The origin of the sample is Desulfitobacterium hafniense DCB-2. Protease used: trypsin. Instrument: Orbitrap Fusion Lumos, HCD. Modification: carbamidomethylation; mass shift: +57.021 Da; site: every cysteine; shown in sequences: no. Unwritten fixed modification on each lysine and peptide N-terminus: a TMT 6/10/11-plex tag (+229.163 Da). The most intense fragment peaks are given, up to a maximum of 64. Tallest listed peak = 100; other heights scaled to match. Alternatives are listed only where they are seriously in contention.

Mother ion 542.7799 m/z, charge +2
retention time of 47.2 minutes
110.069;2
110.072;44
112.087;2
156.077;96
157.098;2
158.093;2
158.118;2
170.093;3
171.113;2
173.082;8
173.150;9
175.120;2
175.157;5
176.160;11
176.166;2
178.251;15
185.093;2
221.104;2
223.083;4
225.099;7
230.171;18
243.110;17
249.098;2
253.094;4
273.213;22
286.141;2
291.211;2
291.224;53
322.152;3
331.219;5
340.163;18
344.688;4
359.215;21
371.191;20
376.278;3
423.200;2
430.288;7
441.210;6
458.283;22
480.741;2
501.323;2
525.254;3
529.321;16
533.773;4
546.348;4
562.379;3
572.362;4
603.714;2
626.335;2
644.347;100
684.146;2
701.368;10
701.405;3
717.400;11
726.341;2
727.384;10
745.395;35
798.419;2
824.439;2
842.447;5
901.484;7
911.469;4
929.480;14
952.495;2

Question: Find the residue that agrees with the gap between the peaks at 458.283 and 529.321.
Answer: The distance between the peaks is 71.038, which fits the residue mass of alanine (A), 71.037.

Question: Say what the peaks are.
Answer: y1 = 156.077; y2 = 243.110; y3 = 340.163; y4 = 441.210; y7 = 726.341; b1 = 359.215; b2 = 458.283; b3 = 529.321; b4 = 644.347; b5 = 745.395; b6 = 842.447; b7 = 929.480; y2-H2O = 225.099; y3-H2O = 322.152; y4-H2O = 423.200; b4-H2O = 626.335; b5-H2O = 727.384; b6-H2O = 824.439; b7-H2O = 911.469; a1 = 331.219; a2 = 430.288; a3 = 501.323; a5 = 717.400; a7 = 901.484; parent-H2O^2 = 533.773; PS-CO internal = 157.098; VA internal = 171.113; PS internal = 185.093; VAD internal = 286.141; Imm-H = 110.072; whole tag = 230.171

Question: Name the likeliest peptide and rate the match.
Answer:
* Q[Deamidated]VADTPSH (near certain, 99%)

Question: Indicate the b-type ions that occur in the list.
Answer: b1, b2, b3, b4, b5, b6 and b7.